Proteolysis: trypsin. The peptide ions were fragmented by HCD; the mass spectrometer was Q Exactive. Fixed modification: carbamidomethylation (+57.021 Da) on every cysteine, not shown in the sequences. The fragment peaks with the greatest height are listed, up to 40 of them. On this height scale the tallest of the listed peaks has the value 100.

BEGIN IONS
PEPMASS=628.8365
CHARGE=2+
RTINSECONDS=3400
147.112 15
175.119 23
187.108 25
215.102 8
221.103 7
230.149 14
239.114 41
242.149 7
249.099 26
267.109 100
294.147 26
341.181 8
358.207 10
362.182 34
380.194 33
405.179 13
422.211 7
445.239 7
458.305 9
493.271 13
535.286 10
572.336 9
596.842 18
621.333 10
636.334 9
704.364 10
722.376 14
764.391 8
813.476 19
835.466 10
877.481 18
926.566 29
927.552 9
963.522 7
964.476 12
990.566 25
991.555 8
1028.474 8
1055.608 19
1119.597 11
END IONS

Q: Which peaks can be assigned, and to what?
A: y1 147.112 | y2-CH4SO 230.149 | a2 239.114 | internal IQ 242.149 | b2-H2O 249.099 | b2 267.109 | y2 294.147 | y3-CH4SO 358.207 | b3-H2O 362.182 | b3 380.194 | y3-NH3 405.179 | y3 422.211 | b4 493.271 | y4 535.286 | y5-CH4SO 572.336 | b5 621.333 | y5 636.334 | b6-H2O 704.364 | b6 722.376 | y6 764.391 | y7-CH4SO 813.476 | b7 835.466 | y7 877.481 | y8-CH4SO 926.566 | b8 963.522 | y8 990.566 | y9-CH4SO 1055.608 | y9 1119.597

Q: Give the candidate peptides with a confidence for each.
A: HEIIQTLQM(+15.99)K [confident]

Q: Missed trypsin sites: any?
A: None.

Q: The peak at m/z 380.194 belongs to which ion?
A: Peak at m/z 380.194, assigned b3: the first 3 residues (HEI), charge 1+.

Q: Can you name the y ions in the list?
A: y1, y2, y3, y4, y5, y6, y7, y8 and y9.